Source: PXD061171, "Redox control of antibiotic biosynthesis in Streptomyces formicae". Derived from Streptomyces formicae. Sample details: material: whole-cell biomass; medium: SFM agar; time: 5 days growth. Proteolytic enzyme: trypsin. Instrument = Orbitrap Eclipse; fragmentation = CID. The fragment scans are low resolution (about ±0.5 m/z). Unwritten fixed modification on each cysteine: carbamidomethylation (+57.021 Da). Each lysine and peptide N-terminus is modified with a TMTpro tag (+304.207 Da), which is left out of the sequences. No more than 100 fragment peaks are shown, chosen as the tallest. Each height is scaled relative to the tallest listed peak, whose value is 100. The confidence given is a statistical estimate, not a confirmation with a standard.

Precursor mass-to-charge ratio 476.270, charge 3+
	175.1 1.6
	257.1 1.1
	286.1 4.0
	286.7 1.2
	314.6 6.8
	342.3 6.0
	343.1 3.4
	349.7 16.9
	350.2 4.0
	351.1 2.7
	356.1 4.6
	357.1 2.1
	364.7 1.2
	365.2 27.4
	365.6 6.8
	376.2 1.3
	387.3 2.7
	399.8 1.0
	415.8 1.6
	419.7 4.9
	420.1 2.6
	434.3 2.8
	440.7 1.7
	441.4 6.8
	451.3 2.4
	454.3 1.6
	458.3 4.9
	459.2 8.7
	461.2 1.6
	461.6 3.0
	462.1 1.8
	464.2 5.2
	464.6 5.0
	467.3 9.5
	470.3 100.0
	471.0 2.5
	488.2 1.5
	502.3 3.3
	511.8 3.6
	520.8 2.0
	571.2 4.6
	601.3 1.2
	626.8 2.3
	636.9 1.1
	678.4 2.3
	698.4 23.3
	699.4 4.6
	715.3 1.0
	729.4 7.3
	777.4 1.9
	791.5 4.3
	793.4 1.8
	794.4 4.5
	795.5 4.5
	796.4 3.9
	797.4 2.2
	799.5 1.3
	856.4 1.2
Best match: EHGTPVDVLR
Probability correct: 0.99
Modified residues: only the fixed ones
Molecular formula: C56[13C]7H104N16[15N]2O19
Explained intensity: 57%
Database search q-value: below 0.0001
Protein's organism: Streptomyces formicae
Measured neutral mass: 1425.788 Da
Order taken from the database: G3-T4, P5-V6, V8-L9
Interpreted peaks: y3 387.3 | y4 502.3 | y6 698.4 | y6++ 349.7 | b1 434.3 | b2 571.2 | b4 729.4 | b4++ 365.2 | b9++ 626.8 | precursor-H2O+++ 470.3 | y6 isotope 699.4